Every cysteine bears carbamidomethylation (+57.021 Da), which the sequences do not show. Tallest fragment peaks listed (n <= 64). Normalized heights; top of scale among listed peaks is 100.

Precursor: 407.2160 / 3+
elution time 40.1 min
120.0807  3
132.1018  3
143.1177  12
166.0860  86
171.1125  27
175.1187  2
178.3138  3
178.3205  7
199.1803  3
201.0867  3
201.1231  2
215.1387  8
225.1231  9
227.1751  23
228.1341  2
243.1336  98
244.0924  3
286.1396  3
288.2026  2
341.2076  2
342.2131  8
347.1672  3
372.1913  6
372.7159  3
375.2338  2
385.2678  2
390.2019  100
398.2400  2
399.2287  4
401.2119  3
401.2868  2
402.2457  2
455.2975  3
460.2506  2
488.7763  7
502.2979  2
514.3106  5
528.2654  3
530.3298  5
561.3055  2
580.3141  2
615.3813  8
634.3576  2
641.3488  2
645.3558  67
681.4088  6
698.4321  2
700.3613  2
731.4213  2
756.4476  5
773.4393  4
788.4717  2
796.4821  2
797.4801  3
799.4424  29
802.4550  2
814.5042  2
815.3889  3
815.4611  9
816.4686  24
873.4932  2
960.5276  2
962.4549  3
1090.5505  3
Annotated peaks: 488.7763 (y9(2+)), 815.3889 (c8), 244.0924 (b2), 962.4549 (c9), 1090.5505 (c10), 401.2119 (parent-H2O(3+)), 528.2654 (b10-H2O(2+)), 120.0807 (immonium F), 873.4932 (z8), 634.3576 (y5), 700.3613 (c7), 802.4550 (z7), 731.4213 (z6), 960.5276 (z9)
Best hit: DQSAALPDFKK (90%)
Mods: none
Formula: C54H86N14O18
Theoretical neutral mass: 1218.6245 Da
Explained intensity: 6%
Bond coverage: 9 of 10
Residues the ladder does not order: D1-Q2

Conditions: Protease used: trypsin. The fragmentation method was EThcD.